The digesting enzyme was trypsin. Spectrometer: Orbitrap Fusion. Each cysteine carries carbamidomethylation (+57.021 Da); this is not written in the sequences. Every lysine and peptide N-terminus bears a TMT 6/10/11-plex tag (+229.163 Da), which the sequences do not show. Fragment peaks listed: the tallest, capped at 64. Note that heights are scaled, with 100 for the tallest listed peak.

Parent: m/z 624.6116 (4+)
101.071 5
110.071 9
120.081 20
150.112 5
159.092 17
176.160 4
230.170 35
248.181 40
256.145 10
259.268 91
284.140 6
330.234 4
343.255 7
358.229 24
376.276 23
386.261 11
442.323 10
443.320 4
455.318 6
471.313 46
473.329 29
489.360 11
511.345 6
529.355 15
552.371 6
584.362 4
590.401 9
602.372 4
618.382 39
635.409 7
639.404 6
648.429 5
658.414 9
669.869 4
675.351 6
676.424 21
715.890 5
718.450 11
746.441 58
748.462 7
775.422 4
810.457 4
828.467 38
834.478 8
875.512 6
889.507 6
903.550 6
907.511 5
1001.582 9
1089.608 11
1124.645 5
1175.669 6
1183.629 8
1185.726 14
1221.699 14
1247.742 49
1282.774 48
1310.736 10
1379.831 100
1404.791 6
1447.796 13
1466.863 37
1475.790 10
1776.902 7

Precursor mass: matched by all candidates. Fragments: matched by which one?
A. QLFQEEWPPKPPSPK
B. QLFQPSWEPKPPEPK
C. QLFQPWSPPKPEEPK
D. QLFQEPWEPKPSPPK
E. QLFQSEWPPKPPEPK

C, peptide QLFQPWSPPKPEEPK.

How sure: 99%
Annotated peaks:
ion	m/z
Imm-Q	101.071
Imm-F	120.081
Imm-W	159.092
intact tag	230.170
int PW-CO	256.145
int PW	284.140
a1+	330.234
b1+	358.229
y1+	376.276
a2+	443.320
y2-H2O+	455.318
b2+	471.313
y2+	473.329
int PPK	552.371
y3-H2O+	584.362
y3+	602.372
b3+	618.382
int SPPK	639.404
a4+	718.450
b4+	746.441
y5-H2O+	810.457
y5+	828.467
int PPKPEE	907.511
y6+	1185.726
y7+	1282.774
y8+	1379.831
y9+	1466.863